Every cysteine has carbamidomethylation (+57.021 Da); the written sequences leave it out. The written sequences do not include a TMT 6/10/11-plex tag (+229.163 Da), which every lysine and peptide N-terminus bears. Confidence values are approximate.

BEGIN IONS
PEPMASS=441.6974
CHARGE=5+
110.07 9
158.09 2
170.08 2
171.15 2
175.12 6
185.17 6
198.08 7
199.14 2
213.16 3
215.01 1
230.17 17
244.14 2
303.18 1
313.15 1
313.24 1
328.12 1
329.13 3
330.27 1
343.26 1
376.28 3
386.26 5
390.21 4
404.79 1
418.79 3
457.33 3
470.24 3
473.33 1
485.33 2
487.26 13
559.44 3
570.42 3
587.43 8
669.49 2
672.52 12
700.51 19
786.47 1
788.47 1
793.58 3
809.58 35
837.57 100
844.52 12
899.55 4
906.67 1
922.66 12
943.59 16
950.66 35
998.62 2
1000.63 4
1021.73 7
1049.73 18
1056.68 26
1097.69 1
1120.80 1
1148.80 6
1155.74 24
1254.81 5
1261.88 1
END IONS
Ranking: {"KIHLVVLVKPSGAR": "confident"}
Molecular formula: C94[13C]12H185N24[15N]3O22 | Error: +0.2 ppm | Explained intensity: 89% | Bond coverage: 12 of 13 | Protein match: Coxsackievirus and adenovirus receptor (CXADR, P78310) | Organism: Homo sapiens | Residues whose order the peaks leave open: G12-A13
Peak annotations: {"175.12": "y1", "303.18": "y3", "390.21": "y4", "487.26": "y5", "244.14": "y5++", "844.52": "y6", "943.59": "y7", "1056.68": "y8", "1155.74": "y9", "1254.81": "y10", "587.43": "b1", "700.51": "b2", "837.57": "b3", "950.66": "b4", "1049.73": "b5", "1148.80": "b6", "1261.88": "b7", "158.09": "y1-NH3", "470.24": "y5-NH3", "559.44": "a1", "672.52": "a2", "809.58": "a3", "922.66": "a4", "1021.73": "a5", "1120.80": "a6", "171.15": "internal-VV-CO", "185.17": "internal-LV-CO", "199.14": "internal-VV", "213.16": "internal-LV", "313.15": "internal-PSGA", "457.33": "internal-VK", "570.42": "internal-LVK", "669.49": "internal-VLVK", "110.07": "H immonium", "230.17": "cleaved tag"}

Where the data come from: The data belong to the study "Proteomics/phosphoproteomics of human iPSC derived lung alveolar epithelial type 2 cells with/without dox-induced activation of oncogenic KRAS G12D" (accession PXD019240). This sample is of Homo sapiens origin. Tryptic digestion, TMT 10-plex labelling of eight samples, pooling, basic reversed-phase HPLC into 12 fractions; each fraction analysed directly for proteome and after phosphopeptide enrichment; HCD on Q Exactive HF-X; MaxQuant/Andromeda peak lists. Recorded for this sample: strain: iPSC line with NKX2-1 GFP and SFTPC tdTomato reporters; material: iPSC-derived alveolar epithelial type 2 cells; genotype: doxycycline-inducible KRAS G12D in AAVS1; extract: whole proteome; tmt mix: doxycycline vs vehicle. Enzyme used for proteolysis: trypsin. The data come from Q Exactive HF-X. These are deconvoluted peaks, so an ion of higher charge, the precursor included, can appear at its 1+ m/z.